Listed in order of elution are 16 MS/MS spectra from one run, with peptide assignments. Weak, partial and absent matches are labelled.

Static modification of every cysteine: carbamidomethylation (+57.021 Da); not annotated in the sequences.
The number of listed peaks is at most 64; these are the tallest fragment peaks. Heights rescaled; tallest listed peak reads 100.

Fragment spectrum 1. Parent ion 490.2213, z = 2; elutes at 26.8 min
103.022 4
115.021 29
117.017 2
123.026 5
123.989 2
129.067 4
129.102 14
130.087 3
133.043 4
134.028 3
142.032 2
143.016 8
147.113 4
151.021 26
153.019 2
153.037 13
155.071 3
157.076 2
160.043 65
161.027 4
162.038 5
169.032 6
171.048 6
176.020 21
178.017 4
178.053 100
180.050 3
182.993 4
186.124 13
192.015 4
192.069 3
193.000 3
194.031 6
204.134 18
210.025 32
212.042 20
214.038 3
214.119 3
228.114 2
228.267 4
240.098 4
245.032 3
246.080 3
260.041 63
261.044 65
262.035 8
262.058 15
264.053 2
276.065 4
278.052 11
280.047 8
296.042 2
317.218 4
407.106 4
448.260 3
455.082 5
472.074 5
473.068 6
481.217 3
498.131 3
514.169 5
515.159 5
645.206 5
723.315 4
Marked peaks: 147.11 = y1, 204.13 = y2, 317.22 = y3, 448.26 = y4, 723.32 = y6, 129.10 = y1-H2O, 130.09 = y1-NH3, 186.12 = y2-H2O, 240.10 = b2-NH3, 514.17 = b4-H2O, 515.16 = b4-NH3, 645.21 = b5-H2O, 481.22 = precursor-H2O++, 133.04 = imm(C(cam))
Call: QQCDMIGK
Confidence: very likely
Calculated monoisotopic mass: 978.4263 Da
Error: +1.8 ppm
Bonds covered: 5 of 7
Residues the ladder does not order: C3-D4

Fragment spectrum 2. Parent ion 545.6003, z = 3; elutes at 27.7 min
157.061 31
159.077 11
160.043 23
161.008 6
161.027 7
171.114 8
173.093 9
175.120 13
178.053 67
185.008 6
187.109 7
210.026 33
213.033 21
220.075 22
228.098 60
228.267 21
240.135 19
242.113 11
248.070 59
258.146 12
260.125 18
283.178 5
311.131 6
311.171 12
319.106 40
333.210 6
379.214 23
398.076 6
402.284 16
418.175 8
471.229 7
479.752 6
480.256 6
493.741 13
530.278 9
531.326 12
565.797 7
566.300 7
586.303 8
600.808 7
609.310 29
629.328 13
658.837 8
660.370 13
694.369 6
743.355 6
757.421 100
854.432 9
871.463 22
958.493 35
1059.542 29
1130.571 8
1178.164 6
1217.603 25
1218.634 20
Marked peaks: 402.28 = y3, 531.33 = y4, 660.37 = y5, 757.42 = y6, 379.21 = y6++, 871.46 = y7, 958.49 = y8, 479.75 = y8++, 1059.54 = y9, 530.28 = y9++, 1130.57 = y10, 565.80 = y10++, 1217.60 = y11, 609.31 = y11++, 658.84 = y12++, 694.37 = y13++, 248.07 = b2, 319.11 = b3, 418.18 = b4, 854.43 = y7-NH3, 471.23 = y8-NH3++, 600.81 = y11-NH3++, 220.08 = a2, 159.08 = int SA, 171.11 = int AV, 173.09 = int AT, 187.11 = int VS, 240.14 = int AVS-H2O, 242.11 = int SAT-H2O, 258.15 = int AVS, 260.13 = int SAT, 480.26 = y8++ iso1, 566.30 = y10++ iso1
Call: SCAVSATSNPEEVRK
Confidence: near certain
Calculated monoisotopic mass: 1633.7730 Da
Error: +3.7 ppm
Bonds covered: 11 of 14
Residues the ladder does not order: S1-C2, V13-K15

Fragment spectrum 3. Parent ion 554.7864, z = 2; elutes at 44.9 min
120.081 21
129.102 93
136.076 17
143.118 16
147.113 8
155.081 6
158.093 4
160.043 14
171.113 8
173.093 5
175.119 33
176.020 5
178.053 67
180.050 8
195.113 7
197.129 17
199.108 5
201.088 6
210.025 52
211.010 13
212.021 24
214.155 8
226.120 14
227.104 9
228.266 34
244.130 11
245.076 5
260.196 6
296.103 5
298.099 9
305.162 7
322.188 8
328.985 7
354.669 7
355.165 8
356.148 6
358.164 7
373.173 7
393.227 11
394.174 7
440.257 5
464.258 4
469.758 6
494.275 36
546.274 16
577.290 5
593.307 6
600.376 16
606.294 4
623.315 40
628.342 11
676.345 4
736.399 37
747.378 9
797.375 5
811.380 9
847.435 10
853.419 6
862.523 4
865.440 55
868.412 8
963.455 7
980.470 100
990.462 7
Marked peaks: 175.12 = y1, 322.19 = y2, 393.23 = y3, 494.28 = y4, 623.32 = y5, 736.40 = y6, 865.44 = y7, 980.47 = y8, 244.13 = b2, 373.17 = b3, 158.09 = y1-NH3, 305.16 = y2-NH3, 606.29 = y5-NH3, 847.44 = y7-H2O, 226.12 = b2-H2O, 227.10 = b2-NH3, 355.17 = b3-H2O, 356.15 = b3-NH3, 546.27 = precursor-NH3++, 155.08 = int TA-H2O, 173.09 = int TA, 245.08 = int DE, 358.16 = int DEL, 120.08 = imm(F)
Call: KDELETAFR
Confidence: near certain
Calculated monoisotopic mass: 1107.5560 Da
Error: +2.0 ppm
Bonds covered: 8 of 8
Residues the ladder does not order: none

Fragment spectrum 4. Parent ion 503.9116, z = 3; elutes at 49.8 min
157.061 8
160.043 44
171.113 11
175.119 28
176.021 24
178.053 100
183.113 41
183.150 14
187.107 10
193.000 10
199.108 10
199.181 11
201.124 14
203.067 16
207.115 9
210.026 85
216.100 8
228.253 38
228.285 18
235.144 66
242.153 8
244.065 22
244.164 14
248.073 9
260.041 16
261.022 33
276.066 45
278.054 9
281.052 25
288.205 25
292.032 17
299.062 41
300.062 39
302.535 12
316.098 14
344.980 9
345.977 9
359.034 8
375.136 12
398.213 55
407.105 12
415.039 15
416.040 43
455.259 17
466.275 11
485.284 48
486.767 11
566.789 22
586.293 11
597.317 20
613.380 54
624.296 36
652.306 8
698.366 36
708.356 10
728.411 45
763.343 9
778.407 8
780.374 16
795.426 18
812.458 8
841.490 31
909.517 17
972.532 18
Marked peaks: 175.12 = y1, 485.28 = y4, 613.38 = y5, 728.41 = y6, 841.49 = y7, 972.53 = y8, 486.77 = y8++, 566.79 = y9++, 624.30 = y10++, 235.14 = a2, 375.14 = int VDC, 407.11 = int DCM
Call: YVDCMLDKPNVR
Confidence: near certain
Calculated monoisotopic mass: 1508.7116 Da
Error: +0.9 ppm
Bonds covered: 8 of 11
Residues the ladder does not order: Y1-V2, P9-V11

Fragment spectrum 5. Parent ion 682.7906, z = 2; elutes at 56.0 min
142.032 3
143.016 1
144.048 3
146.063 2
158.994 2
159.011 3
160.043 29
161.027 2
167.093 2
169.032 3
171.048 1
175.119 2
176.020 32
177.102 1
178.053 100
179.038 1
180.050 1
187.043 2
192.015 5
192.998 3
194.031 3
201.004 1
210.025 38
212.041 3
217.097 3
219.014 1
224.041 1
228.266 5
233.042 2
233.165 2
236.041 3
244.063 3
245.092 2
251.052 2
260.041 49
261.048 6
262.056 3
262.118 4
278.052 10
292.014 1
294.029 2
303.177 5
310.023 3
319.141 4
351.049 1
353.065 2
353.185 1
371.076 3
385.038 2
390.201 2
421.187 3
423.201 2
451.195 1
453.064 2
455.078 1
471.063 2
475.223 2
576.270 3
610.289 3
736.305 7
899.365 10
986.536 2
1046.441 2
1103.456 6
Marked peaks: 175.12 = y1, 303.18 = y3, 475.22 = y5, 576.27 = y6, 736.31 = y7, 899.37 = y8, 1046.44 = y9, 1103.46 = y10, 262.12 = b2, 319.14 = b3, 245.09 = b2-NH3
Call: FNGFYCTGDGAR
Confidence: very likely
Calculated monoisotopic mass: 1363.5615 Da
Error: +3.7 ppm
Bonds covered: 8 of 11
Residues the ladder does not order: F1-N2, G8-D9, G10-A11

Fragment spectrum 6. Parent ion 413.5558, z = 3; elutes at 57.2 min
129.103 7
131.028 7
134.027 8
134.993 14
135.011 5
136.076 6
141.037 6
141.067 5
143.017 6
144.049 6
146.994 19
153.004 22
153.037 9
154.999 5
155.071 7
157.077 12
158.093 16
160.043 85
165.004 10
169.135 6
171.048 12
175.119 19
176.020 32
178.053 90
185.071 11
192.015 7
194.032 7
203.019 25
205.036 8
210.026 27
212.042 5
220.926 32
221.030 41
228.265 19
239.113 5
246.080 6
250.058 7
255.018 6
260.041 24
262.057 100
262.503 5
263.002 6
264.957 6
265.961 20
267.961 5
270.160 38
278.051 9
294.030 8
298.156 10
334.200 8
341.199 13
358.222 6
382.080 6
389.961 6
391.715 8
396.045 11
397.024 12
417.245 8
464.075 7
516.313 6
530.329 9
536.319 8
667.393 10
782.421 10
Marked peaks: 175.12 = y1, 417.25 = y3, 530.33 = y4, 667.39 = y5, 334.20 = y5++, 782.42 = y6, 391.72 = y6++, 158.09 = a2
Call: NAGTIDHLLER
Confidence: very likely
Calculated monoisotopic mass: 1237.6415 Da
Error: +3.3 ppm
Bonds covered: 5 of 10
Residues the ladder does not order: N1-I5, L9-E10

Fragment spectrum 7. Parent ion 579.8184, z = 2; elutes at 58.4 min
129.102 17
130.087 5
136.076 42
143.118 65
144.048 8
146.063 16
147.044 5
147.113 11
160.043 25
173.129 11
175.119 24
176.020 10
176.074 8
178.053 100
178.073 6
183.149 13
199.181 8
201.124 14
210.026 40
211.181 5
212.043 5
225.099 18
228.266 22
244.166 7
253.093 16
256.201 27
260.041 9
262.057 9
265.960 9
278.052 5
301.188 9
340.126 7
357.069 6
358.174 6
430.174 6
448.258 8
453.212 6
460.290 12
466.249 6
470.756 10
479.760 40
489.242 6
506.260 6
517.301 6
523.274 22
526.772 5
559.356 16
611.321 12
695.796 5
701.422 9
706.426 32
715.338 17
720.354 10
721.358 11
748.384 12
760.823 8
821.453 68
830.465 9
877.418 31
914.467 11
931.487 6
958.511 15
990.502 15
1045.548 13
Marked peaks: 175.12 = y1, 460.29 = y4, 559.36 = y5, 706.43 = y6, 821.45 = y7, 958.51 = y8, 479.76 = y8++, 1045.55 = y9, 523.27 = y9++, 201.12 = b2, 453.21 = b4, 470.76 = y8-H2O++, 173.13 = a2, 340.13 = int SHD
Call: ISHDFVTALR
Confidence: near certain
Calculated monoisotopic mass: 1157.6193 Da
Error: +2.5 ppm
Bonds covered: 7 of 9
Residues the ladder does not order: T7-L9

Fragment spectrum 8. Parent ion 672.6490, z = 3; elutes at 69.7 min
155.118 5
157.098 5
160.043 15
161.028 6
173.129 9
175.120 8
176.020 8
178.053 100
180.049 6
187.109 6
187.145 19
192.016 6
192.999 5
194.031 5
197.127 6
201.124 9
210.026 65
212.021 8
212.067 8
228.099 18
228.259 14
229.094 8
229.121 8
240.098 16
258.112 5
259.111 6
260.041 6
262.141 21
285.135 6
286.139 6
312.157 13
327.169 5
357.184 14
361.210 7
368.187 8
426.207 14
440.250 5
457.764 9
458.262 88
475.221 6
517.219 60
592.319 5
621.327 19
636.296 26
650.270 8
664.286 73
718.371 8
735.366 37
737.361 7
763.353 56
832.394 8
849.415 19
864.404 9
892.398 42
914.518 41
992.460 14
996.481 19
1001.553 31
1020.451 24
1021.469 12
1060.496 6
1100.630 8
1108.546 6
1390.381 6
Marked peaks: 262.14 = y2, 361.21 = y3, 458.26 = y4, 621.33 = y5, 735.37 = y6, 368.19 = y6++, 849.42 = y7, 996.48 = y8, 357.18 = b3, 517.22 = b4, 259.11 = b4++, 664.29 = b5, 763.35 = b6, 892.40 = b7, 1020.45 = b8, 440.25 = y4-H2O, 832.39 = y7-NH3, 636.30 = a5, 864.40 = a7, 992.46 = a8, 197.13 = int PV, 229.09 = int NN, 312.16 = int PVD, 475.22 = int YPVD
Call: RAECFVEQFNNYPVDK
Confidence: near certain
Calculated monoisotopic mass: 2014.9207 Da
Error: +2.2 ppm
Bonds covered: 12 of 15
Residues the ladder does not order: R1-E3, D15-K16

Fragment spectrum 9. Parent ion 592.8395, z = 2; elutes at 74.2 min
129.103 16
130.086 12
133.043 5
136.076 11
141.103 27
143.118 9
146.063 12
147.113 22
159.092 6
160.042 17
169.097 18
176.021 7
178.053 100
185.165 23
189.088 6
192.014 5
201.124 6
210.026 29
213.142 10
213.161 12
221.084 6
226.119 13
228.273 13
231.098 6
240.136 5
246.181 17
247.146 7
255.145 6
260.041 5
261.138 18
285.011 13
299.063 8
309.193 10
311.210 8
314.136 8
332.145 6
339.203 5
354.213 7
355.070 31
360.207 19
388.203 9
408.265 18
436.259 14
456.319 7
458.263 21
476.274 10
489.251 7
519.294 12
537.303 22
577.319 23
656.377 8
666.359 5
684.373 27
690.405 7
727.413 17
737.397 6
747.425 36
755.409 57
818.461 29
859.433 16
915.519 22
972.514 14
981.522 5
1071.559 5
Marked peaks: 147.11 = y1, 456.32 = y4, 859.43 = y7, 972.51 = y8, 213.16 = b2, 129.10 = y1-H2O, 130.09 = y1-NH3, 185.17 = a2, 133.04 = imm(C(cam))
Call: LVLCENPVLK
Confidence: very likely
Calculated monoisotopic mass: 1183.6635 Da
Error: +0.8 ppm
Bonds covered: 4 of 9
Residues the ladder does not order: L1-V2, C4-N6, P7-L9

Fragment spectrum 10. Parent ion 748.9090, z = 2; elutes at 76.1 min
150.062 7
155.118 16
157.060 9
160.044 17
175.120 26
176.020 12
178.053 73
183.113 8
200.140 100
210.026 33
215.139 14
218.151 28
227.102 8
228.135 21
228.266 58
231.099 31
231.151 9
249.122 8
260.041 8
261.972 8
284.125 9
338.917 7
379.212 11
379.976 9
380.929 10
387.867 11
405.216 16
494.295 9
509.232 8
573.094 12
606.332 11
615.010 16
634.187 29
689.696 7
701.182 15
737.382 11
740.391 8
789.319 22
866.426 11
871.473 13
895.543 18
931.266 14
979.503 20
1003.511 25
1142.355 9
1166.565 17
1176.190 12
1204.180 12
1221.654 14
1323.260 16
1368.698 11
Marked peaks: 218.15 = y2, 494.30 = y4, 737.38 = y6, 866.43 = y7, 979.50 = y8, 1221.65 = y10, 1368.70 = y11, 405.22 = b3, 1003.51 = b8, 1166.57 = b9, 200.14 = y2-H2O, 740.39 = precursor-NH3++
Call: KFELLENEYIAK
Confidence: very likely
Calculated monoisotopic mass: 1495.7922 Da
Error: +7.5 ppm
Bonds covered: 9 of 11
Residues the ladder does not order: N7-E8, A11-K12

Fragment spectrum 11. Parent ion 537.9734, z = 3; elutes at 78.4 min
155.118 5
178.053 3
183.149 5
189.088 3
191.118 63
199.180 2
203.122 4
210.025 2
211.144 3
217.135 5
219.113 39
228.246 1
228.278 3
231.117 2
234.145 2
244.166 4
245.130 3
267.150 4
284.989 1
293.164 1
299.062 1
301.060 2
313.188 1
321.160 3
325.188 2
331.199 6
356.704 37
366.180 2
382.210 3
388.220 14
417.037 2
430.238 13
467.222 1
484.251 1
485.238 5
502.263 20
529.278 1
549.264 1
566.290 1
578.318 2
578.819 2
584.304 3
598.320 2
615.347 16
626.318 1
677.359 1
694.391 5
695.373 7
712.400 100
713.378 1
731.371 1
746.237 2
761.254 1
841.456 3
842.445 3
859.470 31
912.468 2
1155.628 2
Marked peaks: 244.17 = y2, 1155.63 = y10, 578.32 = y10++, 231.12 = b2, 584.30 = y5-NH3, 203.12 = a2, 578.82 = y10++ iso1
Call: VMILPTVKEEDIPK
Confidence: toss-up

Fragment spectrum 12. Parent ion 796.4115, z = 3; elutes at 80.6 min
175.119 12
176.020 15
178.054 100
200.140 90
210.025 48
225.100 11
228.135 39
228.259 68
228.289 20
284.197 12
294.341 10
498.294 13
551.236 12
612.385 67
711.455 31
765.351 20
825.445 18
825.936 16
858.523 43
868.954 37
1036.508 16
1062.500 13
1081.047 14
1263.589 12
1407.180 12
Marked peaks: 175.12 = y1, 612.39 = y5, 711.46 = y6, 858.52 = y7, 498.29 = y8++, 825.45 = y14++, 868.95 = y15++, 228.14 = b2, 1263.59 = b12, 765.35 = b14++, 1036.51 = y18-NH3++, 200.14 = a2, 225.10 = int HS
Call: NIASQHSPADLEEHFVPLVQR
Confidence: very likely
Calculated monoisotopic mass: 2386.2030 Da
Error: +4.1 ppm
Bonds covered: 9 of 20
Residues the ladder does not order: N1-I2, A3-H6, P8-E12, P17-Q20

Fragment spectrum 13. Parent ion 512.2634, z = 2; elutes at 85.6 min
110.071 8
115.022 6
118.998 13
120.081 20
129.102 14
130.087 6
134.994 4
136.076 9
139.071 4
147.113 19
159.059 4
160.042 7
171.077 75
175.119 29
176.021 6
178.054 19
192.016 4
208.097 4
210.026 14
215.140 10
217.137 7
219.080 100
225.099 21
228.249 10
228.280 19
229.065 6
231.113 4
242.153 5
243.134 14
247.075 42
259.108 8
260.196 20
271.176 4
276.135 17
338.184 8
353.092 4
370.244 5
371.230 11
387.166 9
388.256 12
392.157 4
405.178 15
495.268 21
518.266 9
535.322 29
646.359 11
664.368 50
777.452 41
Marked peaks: 147.11 = y1, 260.20 = y2, 388.26 = y3, 535.32 = y4, 664.37 = y5, 777.45 = y6, 247.08 = b2, 129.10 = y1-H2O, 130.09 = y1-NH3, 370.24 = y3-H2O, 371.23 = y3-NH3, 646.36 = y5-H2O, 229.07 = b2-H2O, 219.08 = a2, 215.14 = int IE-CO, 242.15 = int QL, 243.13 = int IE, 276.14 = int FQ, 387.17 = int EFQ-H2O, 405.18 = int EFQ, 120.08 = imm(F)
Call: DMIEFQLK
Confidence: near certain
Calculated monoisotopic mass: 1022.5107 Da
Error: +1.5 ppm
Bonds covered: 6 of 7
Residues the ladder does not order: D1-M2

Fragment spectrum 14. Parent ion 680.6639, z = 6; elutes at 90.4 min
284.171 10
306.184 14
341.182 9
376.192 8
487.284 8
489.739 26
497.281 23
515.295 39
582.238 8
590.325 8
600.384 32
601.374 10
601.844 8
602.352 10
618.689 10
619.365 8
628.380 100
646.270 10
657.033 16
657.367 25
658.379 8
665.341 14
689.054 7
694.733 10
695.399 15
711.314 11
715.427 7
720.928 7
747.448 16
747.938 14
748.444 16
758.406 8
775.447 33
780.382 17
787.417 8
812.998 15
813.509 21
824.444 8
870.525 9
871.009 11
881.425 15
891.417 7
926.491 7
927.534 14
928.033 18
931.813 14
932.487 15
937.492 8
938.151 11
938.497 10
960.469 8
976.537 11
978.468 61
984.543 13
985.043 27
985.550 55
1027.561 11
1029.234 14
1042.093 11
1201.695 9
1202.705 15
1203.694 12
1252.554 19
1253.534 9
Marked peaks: 284.17 = y2, 665.34 = y5, 881.43 = y7, 978.47 = y8, 489.74 = y8++, 1252.55 = y11, 515.30 = b5, 628.38 = b6, 775.45 = b7, 960.47 = y8-H2O, 497.28 = b5-H2O, 306.18 = b6-NH3++, 600.38 = a6
Call: RAVTSLFQSAVIQESGSTTHHEVDVFGGCPTDFSFHK
Confidence: very likely
Calculated monoisotopic mass: 4077.9279 Da
Error: +2.9 ppm
Bonds covered: 8 of 36
Residues the ladder does not order: R1-S5, Q8-F26, G27-C29, T31-D32, F33-F35, H36-K37

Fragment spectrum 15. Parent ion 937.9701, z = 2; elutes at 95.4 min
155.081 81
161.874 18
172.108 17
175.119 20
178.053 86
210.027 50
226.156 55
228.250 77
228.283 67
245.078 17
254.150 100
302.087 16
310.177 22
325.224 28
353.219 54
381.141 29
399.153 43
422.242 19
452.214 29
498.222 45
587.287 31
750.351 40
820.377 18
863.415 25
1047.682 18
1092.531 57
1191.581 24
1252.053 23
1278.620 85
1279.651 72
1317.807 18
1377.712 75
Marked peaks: 310.18 = y2, 587.29 = y4, 750.35 = y5, 863.42 = y6, 1092.53 = y8, 1278.62 = y10, 1377.71 = y11, 245.08 = b2, 399.15 = b4, 498.22 = b5, 381.14 = b4-H2O, 254.15 = int PGV, 353.22 = int PGVV
Call: EDPGVVSVTQIYNYYK
Confidence: very likely
Calculated monoisotopic mass: 1873.9098 Da
Error: +8.5 ppm
Bonds covered: 9 of 15
Residues the ladder does not order: E1-D2, P3-G4, S7-V8, T9-Q10, N13-Y14, Y15-K16

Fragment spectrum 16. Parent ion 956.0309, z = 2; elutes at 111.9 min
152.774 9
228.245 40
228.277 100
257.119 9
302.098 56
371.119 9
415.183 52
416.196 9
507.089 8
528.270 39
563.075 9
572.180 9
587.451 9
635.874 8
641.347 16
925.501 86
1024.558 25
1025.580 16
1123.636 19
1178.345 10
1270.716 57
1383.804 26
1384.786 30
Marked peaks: 925.50 = y7, 1024.56 = y8, 1123.64 = y9, 1270.72 = y10, 1383.80 = y11, 302.10 = b3, 415.18 = b4, 528.27 = b5, 641.35 = b6
Call: DADILIFVVPHQFIQR
Confidence: very likely
Calculated monoisotopic mass: 1910.0414 Da
Error: +3.0 ppm
Bonds covered: 7 of 15
Residues the ladder does not order: D1-D3, P10-R16

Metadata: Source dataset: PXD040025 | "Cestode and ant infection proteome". Origin (species): Temnothorax nylanderi. Cleavage enzyme: trypsin. Measured on Q Exactive HF (HCD).